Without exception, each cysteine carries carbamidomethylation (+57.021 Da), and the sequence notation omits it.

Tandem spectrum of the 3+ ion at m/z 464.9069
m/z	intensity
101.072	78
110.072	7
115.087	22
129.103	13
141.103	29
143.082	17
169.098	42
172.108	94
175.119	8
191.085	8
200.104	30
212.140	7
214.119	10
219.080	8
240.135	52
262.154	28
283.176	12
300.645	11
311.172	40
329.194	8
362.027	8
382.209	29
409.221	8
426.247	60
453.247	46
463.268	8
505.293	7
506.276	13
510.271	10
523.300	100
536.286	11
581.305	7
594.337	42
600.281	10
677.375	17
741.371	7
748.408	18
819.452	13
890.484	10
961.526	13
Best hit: no confident match
Neutral mass: 1391.699 Da

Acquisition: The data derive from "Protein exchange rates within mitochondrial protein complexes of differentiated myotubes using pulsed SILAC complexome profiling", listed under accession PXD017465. Biological source: Mus musculus. Differentiated mouse C2C12 myotubes were pulse-labelled with heavy SILAC amino acids for 6 or 7 hours. Mitochondrial complexes were separated by blue native PAGE and the gel was cut into 48 slices, to measure protein exchange rates within mitochondrial complexes. The peptides come from proteins digested with trypsin. Mass spectrometer: Q Exactive. Fragmentation method: HCD.